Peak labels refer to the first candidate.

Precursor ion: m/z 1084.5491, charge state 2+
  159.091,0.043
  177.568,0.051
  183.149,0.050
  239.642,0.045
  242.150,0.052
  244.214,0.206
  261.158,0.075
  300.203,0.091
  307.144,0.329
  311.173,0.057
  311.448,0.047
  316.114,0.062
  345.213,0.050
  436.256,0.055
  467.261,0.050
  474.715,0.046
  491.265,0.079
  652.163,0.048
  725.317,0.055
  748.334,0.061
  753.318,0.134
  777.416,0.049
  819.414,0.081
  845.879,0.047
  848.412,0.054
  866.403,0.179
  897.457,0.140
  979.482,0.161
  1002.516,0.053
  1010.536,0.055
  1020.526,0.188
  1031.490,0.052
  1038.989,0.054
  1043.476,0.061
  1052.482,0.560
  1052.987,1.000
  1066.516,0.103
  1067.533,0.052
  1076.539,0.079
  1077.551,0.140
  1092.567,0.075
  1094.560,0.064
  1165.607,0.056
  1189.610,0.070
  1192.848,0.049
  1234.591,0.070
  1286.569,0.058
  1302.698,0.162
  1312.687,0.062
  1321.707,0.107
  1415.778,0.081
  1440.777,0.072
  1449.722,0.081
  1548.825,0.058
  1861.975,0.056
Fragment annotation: 307.14 [y2+] | 866.40 [b8+] | 1302.70 [y11+] | 979.48 [b9+] | 753.32 [b7+] | 1415.78 [y12+] | 1449.72 [b13+] | 1076.54 [y9+] | 491.27 [y4+] | 1092.57 [b10+] | 1189.61 [y10+] | 1861.98 [b17+] | 725.32 [a7+] | 848.41 [y7+]
Putative peptide: GDDSQLHIIILDELDAIC(cam)K, 0.90
Modified residues: carbamidomethylation on C18
Elemental formula: C93H154N24O33S
Theoretical neutral mass: 2167.0831 Da
Intensity explained: 27%
Source protein: Vesicle-fusing ATPase (EHI_004640, C4LYS4)
Protein positions: 306-324
Stretches of unproven order: G1-H7, L11-D12, L14-D15, A16-I17, C18-K19

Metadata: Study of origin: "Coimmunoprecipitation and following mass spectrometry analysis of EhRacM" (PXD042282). Species sampled: Entamoeba histolytica HM-1:IMSS. The sample: strain: HM-1:IMSS; material: trophozoites; genotype: HA-EhRacM overexpression; treatment: DSP crosslinking; medium: BIS medium; extract: anti-HA co-immunoprecipitation eluate. Peptides were generated by digestion with trypsin. Spectra from Orbitrap Fusion Lumos.